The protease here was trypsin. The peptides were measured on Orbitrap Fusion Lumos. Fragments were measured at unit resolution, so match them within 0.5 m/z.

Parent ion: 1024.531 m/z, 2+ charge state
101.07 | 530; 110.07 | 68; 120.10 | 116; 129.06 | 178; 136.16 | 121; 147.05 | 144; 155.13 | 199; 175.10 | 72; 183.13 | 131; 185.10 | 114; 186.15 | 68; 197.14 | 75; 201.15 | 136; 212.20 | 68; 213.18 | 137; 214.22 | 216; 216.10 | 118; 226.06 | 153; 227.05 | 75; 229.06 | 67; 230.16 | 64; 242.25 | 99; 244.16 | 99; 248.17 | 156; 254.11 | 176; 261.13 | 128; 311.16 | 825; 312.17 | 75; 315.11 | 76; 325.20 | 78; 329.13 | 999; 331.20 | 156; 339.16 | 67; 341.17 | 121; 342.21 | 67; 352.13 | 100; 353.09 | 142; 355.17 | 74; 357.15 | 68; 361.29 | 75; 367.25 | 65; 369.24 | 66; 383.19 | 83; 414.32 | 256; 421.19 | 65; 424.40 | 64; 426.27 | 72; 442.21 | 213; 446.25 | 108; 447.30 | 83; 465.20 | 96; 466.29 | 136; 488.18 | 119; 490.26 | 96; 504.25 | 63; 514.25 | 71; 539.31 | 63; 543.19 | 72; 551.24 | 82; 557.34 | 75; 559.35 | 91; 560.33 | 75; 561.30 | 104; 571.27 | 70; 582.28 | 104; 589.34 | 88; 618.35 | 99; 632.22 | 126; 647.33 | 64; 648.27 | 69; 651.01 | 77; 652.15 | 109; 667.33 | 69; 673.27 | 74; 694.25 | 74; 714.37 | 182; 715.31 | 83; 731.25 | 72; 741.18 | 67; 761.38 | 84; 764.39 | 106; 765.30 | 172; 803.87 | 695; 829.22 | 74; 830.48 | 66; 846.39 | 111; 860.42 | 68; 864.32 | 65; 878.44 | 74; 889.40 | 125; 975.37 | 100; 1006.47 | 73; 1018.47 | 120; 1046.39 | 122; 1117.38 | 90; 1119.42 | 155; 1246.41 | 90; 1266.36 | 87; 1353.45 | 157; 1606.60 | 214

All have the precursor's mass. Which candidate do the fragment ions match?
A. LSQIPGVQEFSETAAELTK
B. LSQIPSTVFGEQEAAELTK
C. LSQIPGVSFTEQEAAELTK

LSQIPGVSFTEQEAAELTK (C). Ion matches (b and y): 14 for A, 16 for B and 20 for C.

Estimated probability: 0.99
Fragment ions: 147.05 y1, 248.17 y2, 361.29 y3, 490.26 y4, 561.30 y5, 632.22 y6, 761.38 y7, 889.40 y8, 1018.47 y9, 1119.42 y10, 1266.36 y11, 1353.45 y12, 1606.60 y15, 803.87 y15 2+, 860.42 y16 2+, 201.15 b2, 329.13 b3, 442.21 b4, 539.31 b5, 129.06 y1-H2O, 543.19 y5-H2O, 183.13 b2-H2O, 311.16 b3-H2O, 424.40 b4-H2O, 764.39 b8-H2O, 765.30 b8-NH3, 414.32 a4, 667.33 a7, 120.10 imm F